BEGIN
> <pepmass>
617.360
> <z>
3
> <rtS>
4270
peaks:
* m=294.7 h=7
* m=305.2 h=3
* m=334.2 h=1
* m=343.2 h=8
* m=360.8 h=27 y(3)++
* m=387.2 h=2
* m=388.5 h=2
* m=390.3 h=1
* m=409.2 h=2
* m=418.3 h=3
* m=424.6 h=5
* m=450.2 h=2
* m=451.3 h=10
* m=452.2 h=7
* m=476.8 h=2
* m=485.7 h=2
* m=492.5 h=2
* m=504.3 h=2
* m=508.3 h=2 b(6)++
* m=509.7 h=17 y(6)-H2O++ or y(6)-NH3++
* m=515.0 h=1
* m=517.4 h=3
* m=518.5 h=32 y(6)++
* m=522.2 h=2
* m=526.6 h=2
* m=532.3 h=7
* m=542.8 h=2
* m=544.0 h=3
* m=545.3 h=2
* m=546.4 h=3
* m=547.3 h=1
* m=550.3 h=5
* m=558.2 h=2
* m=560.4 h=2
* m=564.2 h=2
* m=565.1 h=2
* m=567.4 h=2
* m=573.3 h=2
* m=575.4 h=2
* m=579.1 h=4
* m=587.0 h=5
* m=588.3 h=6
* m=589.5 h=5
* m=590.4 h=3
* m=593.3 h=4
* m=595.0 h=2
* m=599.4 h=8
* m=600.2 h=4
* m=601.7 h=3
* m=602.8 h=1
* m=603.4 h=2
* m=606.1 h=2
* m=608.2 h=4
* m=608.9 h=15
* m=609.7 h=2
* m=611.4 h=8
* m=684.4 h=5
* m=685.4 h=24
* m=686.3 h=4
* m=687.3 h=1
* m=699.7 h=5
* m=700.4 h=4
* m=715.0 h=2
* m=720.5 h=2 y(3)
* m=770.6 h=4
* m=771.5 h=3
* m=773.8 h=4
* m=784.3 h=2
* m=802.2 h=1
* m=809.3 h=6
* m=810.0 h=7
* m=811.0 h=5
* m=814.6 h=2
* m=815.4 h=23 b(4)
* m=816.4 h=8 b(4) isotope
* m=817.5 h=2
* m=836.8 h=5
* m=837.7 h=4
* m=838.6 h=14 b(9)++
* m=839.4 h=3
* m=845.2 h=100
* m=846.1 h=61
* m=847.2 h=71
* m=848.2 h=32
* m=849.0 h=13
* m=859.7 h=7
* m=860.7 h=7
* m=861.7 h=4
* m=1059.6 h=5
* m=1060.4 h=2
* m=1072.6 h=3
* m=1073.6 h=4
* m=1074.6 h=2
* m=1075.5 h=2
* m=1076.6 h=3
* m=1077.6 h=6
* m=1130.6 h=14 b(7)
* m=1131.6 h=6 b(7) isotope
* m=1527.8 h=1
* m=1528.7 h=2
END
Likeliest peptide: [TMTpro]-FYAELSDLK[TMTpro]R
Est. probability: 0.95
Monoisotopic mass: 1849.0595 Da
Intensity explained: 19%
Bond coverage: 4 of 9
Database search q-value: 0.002
Source protein: EH domain-binding protein 1 (EHBP1, Q8NDI1)
Position in protein: 584-593
Precursor neutral mass: 1849.058 Da
Stretches of unproven order: F1-E4, L5-S6, L8-K9

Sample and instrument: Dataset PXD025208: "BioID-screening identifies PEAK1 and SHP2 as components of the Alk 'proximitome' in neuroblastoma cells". Sample origin: Homo sapiens. The sample: strain: neuroblastoma cell line expressing inducible ALK-BirA*; material: cells; extract: streptavidin pull-down of biotinylated proteins. Enzymatic digestion was performed using trypsin. MS2 spectra: CID, acquired on Orbitrap Fusion Lumos. Fragment m/z values are accurate only to about 0.5.